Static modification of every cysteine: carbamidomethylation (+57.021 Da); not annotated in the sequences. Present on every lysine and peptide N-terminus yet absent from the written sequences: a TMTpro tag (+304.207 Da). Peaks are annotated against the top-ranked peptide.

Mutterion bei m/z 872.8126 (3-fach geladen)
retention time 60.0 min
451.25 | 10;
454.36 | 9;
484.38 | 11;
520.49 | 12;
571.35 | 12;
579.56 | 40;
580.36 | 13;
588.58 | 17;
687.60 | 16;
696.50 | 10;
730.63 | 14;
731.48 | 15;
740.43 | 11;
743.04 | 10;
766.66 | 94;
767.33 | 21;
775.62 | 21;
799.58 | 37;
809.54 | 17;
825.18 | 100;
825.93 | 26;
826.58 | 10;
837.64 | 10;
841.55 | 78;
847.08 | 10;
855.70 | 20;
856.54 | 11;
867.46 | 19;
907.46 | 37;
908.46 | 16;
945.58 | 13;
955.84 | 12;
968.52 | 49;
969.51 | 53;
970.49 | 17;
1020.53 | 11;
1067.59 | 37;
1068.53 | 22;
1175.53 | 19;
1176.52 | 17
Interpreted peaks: 825.18 is b14(2+), 766.66 is b13-18(2+), 968.52 is y9, 1067.59 is y10, 1068.53 is y10+i, 775.62 is b13(2+), 1175.53 is b9, 867.46 is y8, 1176.52 is b9+i, 571.35 is y5, 484.38 is y4, 696.50 is b11(2+)
Call: NTPLSGTTVSESAVTPAQSPVLR
Confidence: strong, 90%
Not ruled out: none
Modified residues: only the fixed ones | Formula: C106[13C]7H191N29[15N]2O39 | Precursor mass error: +2.6 ppm | Intensity explained: 42% | Bonds covered: 7 of 22 | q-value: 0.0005 | From protein: Polypyrimidine tract-binding protein 2 (PTBP2, Q9UKA9) | Protein's organism: Homo sapiens | Residues the ladder does not order: N1-V9, S10-E11, S12-A13, P16-Q18, P20-R23

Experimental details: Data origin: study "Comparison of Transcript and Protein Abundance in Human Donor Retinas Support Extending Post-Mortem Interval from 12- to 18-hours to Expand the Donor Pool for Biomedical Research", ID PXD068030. The sample is from Homo sapiens. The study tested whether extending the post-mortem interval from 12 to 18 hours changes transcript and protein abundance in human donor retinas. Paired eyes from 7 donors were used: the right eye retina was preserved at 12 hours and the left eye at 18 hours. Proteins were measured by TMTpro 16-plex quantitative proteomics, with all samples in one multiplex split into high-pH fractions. Sample conditions: material: retina (macular punch inferior to fovea); mixed in multiplex: post-mortem interval 12 h and 18 h, 7 donors; fraction: high pH fraction 22% acetonitrile. Proteins were cut into peptides with trypsin. Which instrument and fragmentation? Orbitrap Eclipse and CID. Fragment tolerance: 0.5 m/z.